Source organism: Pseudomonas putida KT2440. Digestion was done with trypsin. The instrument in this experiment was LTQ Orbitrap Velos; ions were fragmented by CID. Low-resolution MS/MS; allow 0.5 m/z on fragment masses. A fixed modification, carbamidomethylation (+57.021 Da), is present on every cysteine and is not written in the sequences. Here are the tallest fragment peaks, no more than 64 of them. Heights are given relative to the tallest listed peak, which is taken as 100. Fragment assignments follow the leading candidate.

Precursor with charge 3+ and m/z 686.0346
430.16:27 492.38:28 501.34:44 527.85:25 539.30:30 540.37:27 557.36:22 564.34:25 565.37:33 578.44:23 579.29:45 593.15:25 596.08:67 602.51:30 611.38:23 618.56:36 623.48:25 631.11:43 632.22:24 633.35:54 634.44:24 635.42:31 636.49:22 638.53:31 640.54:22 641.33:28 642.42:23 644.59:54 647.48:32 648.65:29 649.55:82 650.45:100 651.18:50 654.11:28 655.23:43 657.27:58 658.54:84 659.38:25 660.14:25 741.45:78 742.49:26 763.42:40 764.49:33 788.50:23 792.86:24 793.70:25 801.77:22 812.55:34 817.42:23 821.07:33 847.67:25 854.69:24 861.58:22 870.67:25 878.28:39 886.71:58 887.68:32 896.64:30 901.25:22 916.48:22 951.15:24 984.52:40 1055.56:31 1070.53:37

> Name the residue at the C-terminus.
It is lysine (K).

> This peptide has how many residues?
19 residues in total.

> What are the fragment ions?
[(658.54, "b12²⁺"), (741.45, "y7"), (579.29, "y11²⁺"), (501.34, "b9²⁺"), (763.42, "b7 or b14²⁺"), (984.52, "y9"), (565.37, "b11²⁺ or b5"), (821.07, "b15²⁺"), (647.48, "y12²⁺"), (1055.56, "y10"), (742.49, "y7+i"), (870.67, "b16²⁺"), (861.58, "b16-H2O²⁺")]

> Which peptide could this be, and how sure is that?
HEQGLVVHTAGWPLDVVAK
Estimated confidence: 99%

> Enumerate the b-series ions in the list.
b9, b12, b15 and b16.

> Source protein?
Electron transfer flavoprotein-ubiquinone oxidoreductase (PP_4203, Q88F95), residues 234 to 252.

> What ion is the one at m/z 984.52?
mz=984.52; ion=y9; description=the last 9 residues (GWPLDVVAK), charge 1+

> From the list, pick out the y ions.
y7, y9, y10, y11 and y12.